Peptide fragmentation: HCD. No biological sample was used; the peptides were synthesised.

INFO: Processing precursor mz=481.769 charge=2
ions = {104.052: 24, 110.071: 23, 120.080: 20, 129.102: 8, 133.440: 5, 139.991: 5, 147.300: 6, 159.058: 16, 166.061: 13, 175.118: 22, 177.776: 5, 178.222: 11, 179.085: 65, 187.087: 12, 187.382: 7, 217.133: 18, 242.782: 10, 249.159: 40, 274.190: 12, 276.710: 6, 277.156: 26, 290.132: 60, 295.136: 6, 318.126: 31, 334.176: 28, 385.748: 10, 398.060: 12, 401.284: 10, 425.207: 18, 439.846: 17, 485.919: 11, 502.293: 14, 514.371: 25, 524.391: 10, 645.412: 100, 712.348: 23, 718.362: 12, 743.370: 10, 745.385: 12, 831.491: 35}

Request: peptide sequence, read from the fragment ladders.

Given a precursor m/z of 481.769 and a charge of 2+, the neutral mass equals 961.523 Da.

y fragments, read from the C-terminus, starting with one water and one proton (19.018):
y1 175.118: +156.100 = R
y3 401.284: +226.166 = a mass that would fit L/I + L/I
y4 514.371: +113.087 = L/I
y5 645.412: +131.041 = M
y6 831.491: +186.079 = W
Last y ion to whole peptide (MH+): 131.04 = M

These steps get as far as MWML[gap 226.166]R, leaving the gaps open. Leu and Ile weigh the same, so both are written L.

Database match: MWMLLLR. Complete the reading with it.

226.166 Da is LL, whose residues add up to 226.168.
Its calculated mass is 961.524 Da, and the precursor gives 961.523.

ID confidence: secure
Assignments: 175.12 (y_1), 401.28 (y_3), 514.37 (y_4), 645.41 (y_5), 831.49 (y_6), 318.13 (b_2), 290.13 (a_2), 104.05 (imm(M))